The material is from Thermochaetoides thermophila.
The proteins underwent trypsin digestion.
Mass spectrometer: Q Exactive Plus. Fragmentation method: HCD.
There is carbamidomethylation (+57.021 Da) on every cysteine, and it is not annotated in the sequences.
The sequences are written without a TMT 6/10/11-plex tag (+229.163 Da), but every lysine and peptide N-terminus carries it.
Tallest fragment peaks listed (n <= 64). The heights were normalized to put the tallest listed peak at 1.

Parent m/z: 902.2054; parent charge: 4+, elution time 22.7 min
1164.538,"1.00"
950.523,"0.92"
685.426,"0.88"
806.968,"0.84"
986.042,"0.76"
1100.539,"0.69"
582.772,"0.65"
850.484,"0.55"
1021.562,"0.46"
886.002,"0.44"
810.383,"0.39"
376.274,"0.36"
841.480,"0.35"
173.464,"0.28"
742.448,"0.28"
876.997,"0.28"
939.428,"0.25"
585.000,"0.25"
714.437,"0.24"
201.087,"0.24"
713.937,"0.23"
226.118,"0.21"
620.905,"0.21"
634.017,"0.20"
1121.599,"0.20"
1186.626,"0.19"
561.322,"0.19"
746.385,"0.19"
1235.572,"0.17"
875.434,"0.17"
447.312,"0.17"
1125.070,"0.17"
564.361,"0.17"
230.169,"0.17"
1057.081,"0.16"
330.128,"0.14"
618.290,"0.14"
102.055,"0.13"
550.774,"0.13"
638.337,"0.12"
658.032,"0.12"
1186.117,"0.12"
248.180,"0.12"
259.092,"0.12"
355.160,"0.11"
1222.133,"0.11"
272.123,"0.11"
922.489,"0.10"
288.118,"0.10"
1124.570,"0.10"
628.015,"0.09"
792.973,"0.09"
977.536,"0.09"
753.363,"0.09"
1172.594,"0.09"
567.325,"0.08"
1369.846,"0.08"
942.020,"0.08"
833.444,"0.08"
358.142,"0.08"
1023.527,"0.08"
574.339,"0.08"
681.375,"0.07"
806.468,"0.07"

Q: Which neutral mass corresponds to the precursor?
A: Mass (neutral) 3604.792 Da, computed as (m/z − 1.00728) × 4.

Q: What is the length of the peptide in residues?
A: The peptide has 28 residues.

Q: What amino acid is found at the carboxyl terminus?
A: Lysine, i.e. K.

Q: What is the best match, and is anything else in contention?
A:
1. KLEALNLEGGESAEAAAEEAPQEGDM[+15.9949]DK	99%

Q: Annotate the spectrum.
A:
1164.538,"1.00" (y8)
950.523,"0.92" (b14^2)
685.426,"0.88" (b8^2)
806.968,"0.84" (b11^2)
986.042,"0.76" (b15^2)
1100.539,"0.69" (y8-64)
582.772,"0.65" (y8^2)
850.484,"0.55" (b12^2)
1021.562,"0.46" (b16^2)
886.002,"0.44" (b13^2)
810.383,"0.39" (y5)
376.274,"0.36" (y1)
841.480,"0.35" (b12-18^2)
173.464,"0.28" (?)
742.448,"0.28" (b10^2)
876.997,"0.28" (b13-18^2)
939.428,"0.25" (y6)
585.000,"0.25" (?)
714.437,"0.24" (b9^2 M+1)
201.087,"0.24" (internal-EA)
713.937,"0.23" (b9^2)
226.118,"0.21" (internal-PQ)
620.905,"0.21" (b7^2)
634.017,"0.20" (?)
1121.599,"0.20" (b18^2)
1186.626,"0.19" (b19^2 M+1)
561.322,"0.19" (?)
746.385,"0.19" (y5-64)
1235.572,"0.17" (y9)
875.434,"0.17" (y6-64)
447.312,"0.17" (?)
1125.070,"0.17" (?)
564.361,"0.17" (b6^2)
230.169,"0.17" (intact tag)
1057.081,"0.16" (b17^2)
330.128,"0.14" (internal-AEE)
618.290,"0.14" (y9^2)
102.055,"0.13" (imm E)
550.774,"0.13" (y8-64^2)
638.337,"0.12" (y3)
658.032,"0.12" (?)
1186.117,"0.12" (b19^2)
248.180,"0.12" (?)
259.092,"0.12" (internal-EE)
355.160,"0.11" (internal-PQE)
1222.133,"0.11" (?)
272.123,"0.11" (internal-AEA)
922.489,"0.10" (?)
288.118,"0.10" (internal-ESA)
1124.570,"0.10" (?)
628.015,"0.09" (?)
792.973,"0.09" (?)
977.536,"0.09" (b15-17^2)
753.363,"0.09" (y4)
1172.594,"0.09" (?)
567.325,"0.08" (?)
1369.846,"0.08" (b8)
942.020,"0.08" (?)
833.444,"0.08" (?)
358.142,"0.08" (?)
1023.527,"0.08" (?)
574.339,"0.08" (y3-64)
681.375,"0.07" (?)
806.468,"0.07" (?)

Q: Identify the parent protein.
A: Initiation factor 2 beta-like protein (CTHT_0051270, G0SDC3, Chaetomium thermophilum), residues 146 to 173.

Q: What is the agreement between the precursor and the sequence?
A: A theoretical m/z of 902.2078 puts the error at -2.7 ppm.

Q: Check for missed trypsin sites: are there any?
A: The missed-cleavage count is 1, with no cut after K1.

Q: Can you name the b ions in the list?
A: b6, b7, b8, b9, b10, b11, b12, b13, b14, b15, b16, b17, b18 and b19.